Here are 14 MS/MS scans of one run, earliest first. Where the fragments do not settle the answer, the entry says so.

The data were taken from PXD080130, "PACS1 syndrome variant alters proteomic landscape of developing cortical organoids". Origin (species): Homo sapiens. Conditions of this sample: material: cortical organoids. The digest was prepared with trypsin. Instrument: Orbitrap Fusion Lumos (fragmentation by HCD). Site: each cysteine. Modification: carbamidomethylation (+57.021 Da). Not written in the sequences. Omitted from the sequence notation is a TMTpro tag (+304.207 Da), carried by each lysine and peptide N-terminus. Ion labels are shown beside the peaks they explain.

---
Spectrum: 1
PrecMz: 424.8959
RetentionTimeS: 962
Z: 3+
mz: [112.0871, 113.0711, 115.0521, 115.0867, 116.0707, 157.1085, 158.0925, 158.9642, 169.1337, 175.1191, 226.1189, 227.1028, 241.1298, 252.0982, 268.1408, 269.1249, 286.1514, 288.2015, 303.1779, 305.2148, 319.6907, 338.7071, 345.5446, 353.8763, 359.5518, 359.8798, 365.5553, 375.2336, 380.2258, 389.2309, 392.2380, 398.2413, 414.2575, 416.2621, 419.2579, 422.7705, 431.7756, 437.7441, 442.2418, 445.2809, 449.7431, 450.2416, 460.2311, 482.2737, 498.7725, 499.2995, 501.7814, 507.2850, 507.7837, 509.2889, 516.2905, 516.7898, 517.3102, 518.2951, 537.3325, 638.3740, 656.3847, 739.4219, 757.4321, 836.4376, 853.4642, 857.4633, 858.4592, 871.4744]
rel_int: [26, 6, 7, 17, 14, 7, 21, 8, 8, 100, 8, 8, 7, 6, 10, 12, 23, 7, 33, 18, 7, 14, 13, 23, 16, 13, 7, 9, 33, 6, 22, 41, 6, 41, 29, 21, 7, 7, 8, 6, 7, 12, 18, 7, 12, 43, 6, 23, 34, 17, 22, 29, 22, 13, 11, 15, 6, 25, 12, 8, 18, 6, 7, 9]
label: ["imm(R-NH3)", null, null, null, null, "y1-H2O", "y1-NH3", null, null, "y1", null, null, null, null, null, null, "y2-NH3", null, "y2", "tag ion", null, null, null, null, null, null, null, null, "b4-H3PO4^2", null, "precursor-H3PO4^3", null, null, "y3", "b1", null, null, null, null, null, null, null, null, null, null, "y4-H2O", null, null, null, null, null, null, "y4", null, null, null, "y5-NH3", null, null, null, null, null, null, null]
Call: NT[+79.9663]RTIQR - leaning or NTRT[+79.9663]IQR - doubtful
The peaks do not settle the modification site.

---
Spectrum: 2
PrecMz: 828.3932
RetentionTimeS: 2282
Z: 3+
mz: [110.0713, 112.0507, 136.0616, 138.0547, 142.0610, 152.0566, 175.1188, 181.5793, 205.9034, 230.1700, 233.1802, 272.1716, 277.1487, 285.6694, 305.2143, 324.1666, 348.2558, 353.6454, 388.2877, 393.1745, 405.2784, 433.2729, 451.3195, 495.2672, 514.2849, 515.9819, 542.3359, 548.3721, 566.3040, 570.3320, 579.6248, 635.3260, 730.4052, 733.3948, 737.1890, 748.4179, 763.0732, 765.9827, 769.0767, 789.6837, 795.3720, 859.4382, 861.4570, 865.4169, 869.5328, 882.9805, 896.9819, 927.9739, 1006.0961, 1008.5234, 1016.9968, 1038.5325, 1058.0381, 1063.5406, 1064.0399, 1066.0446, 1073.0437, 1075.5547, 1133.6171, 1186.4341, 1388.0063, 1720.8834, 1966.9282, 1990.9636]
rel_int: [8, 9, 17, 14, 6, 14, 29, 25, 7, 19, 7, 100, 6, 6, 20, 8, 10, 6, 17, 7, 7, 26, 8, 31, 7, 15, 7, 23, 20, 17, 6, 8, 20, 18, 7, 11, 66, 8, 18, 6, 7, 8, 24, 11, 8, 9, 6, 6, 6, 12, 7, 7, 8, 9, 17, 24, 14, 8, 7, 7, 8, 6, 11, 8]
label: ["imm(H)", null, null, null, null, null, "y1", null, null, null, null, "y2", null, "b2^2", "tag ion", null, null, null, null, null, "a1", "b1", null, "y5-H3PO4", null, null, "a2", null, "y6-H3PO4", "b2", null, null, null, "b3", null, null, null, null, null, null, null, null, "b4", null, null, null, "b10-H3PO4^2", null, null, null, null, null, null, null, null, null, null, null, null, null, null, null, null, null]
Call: QHYQKETES[+79.9663]APGS[+79.9663]PR - leaning or QHYQKET[+79.9663]ESAPGS[+79.9663]PR - doubtful
The peaks do not settle the modification site.

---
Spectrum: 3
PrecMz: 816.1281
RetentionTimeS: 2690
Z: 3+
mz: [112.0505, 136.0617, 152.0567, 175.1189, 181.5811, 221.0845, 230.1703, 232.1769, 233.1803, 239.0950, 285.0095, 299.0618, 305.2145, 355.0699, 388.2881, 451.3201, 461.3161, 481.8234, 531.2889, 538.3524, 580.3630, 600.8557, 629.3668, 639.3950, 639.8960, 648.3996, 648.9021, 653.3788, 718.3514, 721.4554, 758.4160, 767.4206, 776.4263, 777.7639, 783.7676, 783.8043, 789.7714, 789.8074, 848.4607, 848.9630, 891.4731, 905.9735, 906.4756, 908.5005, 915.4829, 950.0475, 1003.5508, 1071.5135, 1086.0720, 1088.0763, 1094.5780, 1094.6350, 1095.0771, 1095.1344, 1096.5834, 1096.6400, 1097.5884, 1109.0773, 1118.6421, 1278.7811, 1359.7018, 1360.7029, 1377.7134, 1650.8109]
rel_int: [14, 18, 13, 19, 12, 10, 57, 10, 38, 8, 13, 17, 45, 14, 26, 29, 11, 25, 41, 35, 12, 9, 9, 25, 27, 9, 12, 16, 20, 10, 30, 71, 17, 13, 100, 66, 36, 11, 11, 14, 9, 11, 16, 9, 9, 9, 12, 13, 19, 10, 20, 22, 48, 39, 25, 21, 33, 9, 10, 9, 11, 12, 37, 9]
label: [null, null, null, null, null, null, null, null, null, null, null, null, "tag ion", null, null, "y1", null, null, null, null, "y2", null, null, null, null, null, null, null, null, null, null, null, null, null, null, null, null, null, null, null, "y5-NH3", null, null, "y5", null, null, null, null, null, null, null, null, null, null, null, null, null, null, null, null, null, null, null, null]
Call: SKS[+79.9663]KDQAEEK - tentative or S[+79.9663]KSKDQAEEK - tentative
The peaks do not settle the modification site.

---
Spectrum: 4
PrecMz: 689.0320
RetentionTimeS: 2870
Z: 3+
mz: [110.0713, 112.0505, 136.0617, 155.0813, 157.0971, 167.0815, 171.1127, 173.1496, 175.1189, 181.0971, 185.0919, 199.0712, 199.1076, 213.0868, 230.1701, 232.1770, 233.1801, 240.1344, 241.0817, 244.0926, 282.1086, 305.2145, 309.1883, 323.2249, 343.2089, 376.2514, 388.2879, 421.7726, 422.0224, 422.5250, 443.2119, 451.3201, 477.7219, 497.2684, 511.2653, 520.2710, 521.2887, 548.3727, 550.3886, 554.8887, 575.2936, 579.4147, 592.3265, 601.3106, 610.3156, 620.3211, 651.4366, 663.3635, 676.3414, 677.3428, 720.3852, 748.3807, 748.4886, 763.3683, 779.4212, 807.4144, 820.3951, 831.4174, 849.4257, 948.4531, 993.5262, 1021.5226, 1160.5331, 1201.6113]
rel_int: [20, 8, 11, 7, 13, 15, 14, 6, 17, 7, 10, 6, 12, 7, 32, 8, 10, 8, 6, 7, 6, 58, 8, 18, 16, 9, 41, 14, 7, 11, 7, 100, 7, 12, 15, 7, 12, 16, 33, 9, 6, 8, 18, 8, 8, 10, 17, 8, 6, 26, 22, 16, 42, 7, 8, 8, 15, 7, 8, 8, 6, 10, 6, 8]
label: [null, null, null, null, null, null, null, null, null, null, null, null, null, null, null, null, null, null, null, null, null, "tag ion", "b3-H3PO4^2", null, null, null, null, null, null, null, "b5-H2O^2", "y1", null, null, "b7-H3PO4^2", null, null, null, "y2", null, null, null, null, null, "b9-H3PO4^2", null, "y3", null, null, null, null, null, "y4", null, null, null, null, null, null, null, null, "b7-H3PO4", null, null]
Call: RSS[+79.9663]TSSEPTPTVK - tentative or RS[+79.9663]STSSEPTPTVK - doubtful or RSSTS[+79.9663]SEPTPTVK - doubtful or RSSTSS[+79.9663]EPTPTVK - doubtful
The peaks do not settle the modification site.

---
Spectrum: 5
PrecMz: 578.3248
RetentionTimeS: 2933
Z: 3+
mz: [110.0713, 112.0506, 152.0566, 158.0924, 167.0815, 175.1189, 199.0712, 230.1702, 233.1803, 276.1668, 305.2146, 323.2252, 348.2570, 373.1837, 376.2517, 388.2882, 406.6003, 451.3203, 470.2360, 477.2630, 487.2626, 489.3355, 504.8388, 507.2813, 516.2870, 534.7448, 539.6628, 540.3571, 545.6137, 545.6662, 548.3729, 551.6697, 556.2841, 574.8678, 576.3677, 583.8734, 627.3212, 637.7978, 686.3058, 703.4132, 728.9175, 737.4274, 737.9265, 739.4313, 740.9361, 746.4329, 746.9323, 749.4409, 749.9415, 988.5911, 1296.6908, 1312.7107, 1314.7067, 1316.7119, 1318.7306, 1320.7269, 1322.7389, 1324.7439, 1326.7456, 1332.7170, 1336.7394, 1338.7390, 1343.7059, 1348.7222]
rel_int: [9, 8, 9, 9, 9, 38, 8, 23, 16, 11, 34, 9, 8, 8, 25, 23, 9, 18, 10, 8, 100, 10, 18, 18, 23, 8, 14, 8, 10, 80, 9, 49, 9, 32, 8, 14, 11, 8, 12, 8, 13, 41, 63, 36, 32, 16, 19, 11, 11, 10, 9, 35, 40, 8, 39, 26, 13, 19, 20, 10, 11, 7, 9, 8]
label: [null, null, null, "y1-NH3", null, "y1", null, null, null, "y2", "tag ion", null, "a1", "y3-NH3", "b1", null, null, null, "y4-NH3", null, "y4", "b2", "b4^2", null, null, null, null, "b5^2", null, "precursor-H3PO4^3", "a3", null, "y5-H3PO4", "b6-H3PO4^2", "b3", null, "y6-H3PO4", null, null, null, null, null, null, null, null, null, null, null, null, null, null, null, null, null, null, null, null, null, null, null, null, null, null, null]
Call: ALSKAS[+79.9663]PNTR - confident

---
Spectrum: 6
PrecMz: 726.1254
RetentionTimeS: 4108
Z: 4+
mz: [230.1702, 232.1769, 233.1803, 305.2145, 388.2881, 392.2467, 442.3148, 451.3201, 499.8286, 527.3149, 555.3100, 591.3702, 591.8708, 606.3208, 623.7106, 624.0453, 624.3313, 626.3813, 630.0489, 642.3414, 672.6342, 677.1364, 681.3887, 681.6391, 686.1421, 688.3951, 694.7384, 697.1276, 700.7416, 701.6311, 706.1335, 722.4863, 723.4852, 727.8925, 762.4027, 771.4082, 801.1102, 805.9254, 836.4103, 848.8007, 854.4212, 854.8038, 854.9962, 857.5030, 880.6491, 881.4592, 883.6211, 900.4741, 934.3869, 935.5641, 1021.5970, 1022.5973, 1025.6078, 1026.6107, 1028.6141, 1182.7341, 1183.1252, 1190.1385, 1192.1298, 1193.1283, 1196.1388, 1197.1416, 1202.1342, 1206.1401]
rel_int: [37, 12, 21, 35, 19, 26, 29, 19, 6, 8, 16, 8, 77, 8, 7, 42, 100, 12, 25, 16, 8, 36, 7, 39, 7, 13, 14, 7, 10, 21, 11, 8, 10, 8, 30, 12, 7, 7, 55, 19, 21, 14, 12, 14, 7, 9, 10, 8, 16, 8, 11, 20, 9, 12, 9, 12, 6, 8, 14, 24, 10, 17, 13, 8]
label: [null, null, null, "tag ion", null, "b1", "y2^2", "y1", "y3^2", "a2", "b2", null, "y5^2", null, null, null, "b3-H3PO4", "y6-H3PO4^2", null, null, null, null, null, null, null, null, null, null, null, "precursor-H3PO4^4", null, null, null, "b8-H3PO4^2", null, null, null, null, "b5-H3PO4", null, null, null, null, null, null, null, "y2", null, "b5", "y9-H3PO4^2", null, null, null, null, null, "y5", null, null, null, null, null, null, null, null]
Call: SYS[+79.9663]PDGKES[+79.9663]PSDKK - confident

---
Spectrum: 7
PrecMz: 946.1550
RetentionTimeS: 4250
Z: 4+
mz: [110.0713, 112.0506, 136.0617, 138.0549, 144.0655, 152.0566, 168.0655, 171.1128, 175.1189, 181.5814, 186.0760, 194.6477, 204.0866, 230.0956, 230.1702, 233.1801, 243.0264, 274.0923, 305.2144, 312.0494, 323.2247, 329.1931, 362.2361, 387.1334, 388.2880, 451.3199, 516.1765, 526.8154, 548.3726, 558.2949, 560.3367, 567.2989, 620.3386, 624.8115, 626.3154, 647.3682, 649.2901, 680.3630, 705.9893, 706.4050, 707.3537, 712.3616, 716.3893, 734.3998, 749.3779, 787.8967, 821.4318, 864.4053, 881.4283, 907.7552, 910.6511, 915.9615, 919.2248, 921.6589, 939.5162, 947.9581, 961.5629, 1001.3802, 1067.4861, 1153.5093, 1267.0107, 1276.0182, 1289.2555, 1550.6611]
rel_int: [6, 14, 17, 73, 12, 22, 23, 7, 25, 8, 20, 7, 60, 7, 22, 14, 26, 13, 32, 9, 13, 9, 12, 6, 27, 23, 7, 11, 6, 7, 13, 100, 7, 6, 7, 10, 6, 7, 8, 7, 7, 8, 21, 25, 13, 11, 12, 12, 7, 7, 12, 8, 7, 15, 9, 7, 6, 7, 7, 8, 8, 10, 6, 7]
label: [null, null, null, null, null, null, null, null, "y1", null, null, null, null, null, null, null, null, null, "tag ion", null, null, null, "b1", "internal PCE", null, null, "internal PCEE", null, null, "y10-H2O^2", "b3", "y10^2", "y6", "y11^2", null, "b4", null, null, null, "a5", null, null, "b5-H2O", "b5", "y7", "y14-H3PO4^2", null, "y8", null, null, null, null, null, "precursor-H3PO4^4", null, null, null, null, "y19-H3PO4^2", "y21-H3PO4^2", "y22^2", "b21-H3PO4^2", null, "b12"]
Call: GPTSSPCEEEGDEGEEDRTS[+79.9663]DLRDEASSVTR - tentative or GPTSSPCEEEGDEGEEDRT[+79.9663]SDLRDEASSVTR - tentative
The peaks do not settle the modification site.

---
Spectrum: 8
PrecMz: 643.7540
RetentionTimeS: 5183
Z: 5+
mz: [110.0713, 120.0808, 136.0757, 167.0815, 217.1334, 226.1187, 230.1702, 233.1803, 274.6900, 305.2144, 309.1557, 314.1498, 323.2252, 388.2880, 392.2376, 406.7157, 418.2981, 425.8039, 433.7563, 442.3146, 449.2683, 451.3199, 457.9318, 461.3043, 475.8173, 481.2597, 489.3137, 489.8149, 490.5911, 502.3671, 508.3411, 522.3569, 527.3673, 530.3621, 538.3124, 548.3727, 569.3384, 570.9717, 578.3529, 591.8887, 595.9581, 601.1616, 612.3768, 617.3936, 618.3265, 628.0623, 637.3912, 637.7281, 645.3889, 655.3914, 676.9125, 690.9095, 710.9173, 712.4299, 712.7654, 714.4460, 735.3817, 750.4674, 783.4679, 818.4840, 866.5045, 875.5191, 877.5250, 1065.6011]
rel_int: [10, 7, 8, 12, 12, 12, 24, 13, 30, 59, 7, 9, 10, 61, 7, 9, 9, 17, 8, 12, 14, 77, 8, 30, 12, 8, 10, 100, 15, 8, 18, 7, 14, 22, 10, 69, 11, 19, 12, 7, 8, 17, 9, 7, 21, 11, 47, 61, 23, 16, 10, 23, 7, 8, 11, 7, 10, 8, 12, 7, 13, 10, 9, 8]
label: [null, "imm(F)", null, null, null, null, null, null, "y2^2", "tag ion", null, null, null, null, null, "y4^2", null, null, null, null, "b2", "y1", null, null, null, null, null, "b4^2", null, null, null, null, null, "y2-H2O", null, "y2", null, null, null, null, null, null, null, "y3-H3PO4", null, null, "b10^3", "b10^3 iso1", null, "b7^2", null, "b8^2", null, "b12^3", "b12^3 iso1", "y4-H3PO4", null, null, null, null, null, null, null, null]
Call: SGPKPFSAPKPQTS[+79.9663]PS[+79.9663]PK - leaning or SGPKPFSAPKPQT[+79.9663]SPS[+79.9663]PK - doubtful
The peaks do not settle the modification site.

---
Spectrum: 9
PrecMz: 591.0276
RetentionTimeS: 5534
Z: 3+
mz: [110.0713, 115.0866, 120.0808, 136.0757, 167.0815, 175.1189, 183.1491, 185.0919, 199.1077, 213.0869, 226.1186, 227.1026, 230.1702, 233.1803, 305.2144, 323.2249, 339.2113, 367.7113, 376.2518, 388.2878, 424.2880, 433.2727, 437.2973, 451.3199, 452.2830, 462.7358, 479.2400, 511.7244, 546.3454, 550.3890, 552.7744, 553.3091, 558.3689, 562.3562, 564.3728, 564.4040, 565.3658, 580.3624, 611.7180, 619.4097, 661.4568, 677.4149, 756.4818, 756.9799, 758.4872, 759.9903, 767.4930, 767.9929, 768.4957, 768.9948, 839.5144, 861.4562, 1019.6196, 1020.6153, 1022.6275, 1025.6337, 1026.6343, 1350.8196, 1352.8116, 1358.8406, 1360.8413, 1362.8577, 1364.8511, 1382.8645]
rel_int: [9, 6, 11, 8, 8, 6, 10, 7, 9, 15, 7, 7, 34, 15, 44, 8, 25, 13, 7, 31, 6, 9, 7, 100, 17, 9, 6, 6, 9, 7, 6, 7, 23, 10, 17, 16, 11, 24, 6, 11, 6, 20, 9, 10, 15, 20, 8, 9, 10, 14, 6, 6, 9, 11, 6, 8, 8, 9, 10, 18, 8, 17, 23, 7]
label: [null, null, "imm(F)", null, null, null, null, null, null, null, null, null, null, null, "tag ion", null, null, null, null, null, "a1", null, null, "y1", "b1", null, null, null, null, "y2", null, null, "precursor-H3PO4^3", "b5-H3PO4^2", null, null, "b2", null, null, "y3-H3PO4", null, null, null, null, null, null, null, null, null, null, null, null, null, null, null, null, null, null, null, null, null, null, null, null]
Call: FLGKS[+79.9663]VK - confident

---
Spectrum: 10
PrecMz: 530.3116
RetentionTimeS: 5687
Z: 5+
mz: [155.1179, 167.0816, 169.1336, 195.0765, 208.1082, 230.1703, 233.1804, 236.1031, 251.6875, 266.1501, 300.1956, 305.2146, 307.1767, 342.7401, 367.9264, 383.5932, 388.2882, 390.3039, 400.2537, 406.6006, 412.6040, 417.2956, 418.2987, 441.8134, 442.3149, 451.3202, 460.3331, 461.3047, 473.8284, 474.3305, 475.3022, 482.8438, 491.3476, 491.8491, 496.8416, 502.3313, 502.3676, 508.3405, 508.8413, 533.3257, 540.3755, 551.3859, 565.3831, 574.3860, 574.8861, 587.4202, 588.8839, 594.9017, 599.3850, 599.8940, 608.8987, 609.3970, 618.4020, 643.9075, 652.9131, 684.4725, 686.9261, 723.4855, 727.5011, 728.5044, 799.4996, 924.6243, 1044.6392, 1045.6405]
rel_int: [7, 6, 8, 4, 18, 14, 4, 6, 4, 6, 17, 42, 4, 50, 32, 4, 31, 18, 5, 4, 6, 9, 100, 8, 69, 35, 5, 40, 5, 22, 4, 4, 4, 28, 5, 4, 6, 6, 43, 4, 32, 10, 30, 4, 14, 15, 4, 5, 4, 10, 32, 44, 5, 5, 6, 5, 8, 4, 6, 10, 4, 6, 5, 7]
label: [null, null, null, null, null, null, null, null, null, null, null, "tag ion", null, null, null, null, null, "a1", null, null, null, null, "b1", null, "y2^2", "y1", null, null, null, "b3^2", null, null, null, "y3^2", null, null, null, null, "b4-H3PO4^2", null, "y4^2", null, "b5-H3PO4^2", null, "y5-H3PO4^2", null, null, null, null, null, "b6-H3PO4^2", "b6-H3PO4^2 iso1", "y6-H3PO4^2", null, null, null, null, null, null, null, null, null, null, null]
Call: LPKS[+79.9663]LSSS[+79.9663]PVKK - fairly confident

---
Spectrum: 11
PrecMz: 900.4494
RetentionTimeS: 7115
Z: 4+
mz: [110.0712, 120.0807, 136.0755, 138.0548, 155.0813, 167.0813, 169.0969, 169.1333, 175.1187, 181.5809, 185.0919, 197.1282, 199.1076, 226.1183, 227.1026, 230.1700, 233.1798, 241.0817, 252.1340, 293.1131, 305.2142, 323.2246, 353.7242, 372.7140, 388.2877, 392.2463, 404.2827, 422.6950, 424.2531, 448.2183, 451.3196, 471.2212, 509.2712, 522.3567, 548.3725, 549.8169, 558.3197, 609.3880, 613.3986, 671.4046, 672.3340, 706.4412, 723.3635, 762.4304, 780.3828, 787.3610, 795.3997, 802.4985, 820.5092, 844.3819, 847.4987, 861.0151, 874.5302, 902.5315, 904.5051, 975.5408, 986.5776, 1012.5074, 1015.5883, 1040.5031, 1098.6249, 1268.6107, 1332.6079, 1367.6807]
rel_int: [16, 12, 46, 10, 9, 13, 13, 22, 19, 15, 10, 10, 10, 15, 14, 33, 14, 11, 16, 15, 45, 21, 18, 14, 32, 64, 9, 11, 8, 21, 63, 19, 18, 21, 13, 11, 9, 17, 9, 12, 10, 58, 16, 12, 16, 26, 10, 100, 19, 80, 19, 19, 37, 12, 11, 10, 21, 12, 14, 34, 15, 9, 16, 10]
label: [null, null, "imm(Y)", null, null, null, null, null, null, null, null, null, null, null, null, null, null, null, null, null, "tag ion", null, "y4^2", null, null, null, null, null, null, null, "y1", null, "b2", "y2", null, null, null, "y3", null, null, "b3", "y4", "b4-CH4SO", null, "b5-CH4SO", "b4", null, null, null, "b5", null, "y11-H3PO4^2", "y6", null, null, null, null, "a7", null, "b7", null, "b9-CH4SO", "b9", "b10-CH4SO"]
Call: GM[+15.9949]YDGPVYEVPAT[+79.9663]PKYAT[+79.9663]PAPSAK - fairly confident

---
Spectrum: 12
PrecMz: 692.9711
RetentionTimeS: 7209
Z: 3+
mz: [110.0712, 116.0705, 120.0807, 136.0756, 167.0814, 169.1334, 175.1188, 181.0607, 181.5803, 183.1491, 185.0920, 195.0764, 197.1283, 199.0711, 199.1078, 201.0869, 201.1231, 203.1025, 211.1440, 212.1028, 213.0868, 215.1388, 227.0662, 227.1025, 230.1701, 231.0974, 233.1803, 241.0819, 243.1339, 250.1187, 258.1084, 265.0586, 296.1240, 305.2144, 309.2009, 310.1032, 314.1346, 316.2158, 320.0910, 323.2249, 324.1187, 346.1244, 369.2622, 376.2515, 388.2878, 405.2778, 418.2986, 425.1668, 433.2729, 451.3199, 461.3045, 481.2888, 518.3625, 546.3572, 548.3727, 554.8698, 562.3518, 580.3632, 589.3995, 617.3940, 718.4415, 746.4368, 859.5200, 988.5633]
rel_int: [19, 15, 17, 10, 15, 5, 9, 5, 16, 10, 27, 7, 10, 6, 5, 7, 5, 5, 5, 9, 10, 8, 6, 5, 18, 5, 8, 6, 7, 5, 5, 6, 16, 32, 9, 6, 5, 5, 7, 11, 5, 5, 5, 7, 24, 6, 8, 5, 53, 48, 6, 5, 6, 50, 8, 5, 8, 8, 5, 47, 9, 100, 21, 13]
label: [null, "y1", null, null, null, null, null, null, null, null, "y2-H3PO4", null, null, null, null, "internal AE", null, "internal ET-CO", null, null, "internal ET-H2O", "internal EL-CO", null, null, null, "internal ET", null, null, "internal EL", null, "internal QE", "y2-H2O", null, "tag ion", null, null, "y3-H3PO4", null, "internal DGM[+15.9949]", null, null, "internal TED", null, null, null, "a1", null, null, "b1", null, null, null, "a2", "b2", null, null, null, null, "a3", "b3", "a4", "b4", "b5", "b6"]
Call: QLAELETEDGM[+15.9949]QES[+79.9663]P - leaning or QLAELET[+79.9663]EDGM[+15.9949]QESP - doubtful
The peaks do not settle the modification site.

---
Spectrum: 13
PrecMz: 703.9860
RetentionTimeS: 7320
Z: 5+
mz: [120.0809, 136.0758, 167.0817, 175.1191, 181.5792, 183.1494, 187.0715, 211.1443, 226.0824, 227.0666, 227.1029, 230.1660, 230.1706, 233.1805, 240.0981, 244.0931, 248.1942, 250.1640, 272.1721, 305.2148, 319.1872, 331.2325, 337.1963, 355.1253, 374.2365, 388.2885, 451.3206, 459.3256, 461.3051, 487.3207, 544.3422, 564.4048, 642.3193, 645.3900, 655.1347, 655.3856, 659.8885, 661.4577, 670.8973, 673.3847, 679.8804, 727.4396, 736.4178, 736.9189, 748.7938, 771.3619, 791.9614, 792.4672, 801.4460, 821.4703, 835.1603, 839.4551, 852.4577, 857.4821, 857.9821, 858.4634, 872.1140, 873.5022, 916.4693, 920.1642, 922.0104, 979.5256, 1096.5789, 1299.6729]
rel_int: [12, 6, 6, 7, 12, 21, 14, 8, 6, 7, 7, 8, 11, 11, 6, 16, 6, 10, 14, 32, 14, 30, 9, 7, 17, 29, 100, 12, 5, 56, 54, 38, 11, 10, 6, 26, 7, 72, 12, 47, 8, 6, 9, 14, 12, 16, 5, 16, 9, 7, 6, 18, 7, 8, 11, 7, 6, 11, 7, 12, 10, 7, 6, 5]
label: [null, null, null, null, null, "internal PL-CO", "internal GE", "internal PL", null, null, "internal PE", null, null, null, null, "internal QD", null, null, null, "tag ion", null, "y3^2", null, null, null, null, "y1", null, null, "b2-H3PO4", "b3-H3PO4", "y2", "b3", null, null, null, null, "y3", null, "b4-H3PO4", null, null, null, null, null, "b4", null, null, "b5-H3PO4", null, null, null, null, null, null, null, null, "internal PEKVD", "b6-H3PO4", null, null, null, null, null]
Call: S[+79.9663]LGEQDQMTLRPPEKVDLEPLK - fairly confident

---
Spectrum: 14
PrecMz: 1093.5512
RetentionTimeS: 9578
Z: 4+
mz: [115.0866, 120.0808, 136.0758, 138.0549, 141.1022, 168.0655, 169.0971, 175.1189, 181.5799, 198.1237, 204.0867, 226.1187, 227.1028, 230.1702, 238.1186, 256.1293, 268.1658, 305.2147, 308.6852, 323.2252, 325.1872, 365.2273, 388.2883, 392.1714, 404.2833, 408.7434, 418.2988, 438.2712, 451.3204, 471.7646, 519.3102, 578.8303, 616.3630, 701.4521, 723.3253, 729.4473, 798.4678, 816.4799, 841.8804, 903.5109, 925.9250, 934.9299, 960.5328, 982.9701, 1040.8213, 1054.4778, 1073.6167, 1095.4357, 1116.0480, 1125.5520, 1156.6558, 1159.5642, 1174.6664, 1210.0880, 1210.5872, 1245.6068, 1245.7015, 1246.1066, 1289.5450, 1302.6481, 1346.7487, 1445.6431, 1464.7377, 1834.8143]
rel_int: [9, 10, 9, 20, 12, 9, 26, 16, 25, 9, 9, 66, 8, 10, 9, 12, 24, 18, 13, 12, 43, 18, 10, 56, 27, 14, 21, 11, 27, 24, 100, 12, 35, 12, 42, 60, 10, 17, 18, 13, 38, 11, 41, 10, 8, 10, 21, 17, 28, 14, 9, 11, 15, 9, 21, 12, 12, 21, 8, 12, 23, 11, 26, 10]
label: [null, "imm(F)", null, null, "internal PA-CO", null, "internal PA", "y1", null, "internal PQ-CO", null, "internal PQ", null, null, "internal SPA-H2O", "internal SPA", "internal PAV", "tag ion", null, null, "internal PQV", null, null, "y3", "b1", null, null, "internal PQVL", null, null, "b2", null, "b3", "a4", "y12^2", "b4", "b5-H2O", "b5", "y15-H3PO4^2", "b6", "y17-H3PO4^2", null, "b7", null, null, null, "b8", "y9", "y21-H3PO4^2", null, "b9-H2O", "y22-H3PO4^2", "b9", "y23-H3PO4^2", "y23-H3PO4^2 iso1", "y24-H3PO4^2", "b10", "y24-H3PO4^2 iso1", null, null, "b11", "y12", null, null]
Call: VDPISSGLTATPQVLATSPAVLPAPAS[+79.9663]PPRPFSCPDCGR - confident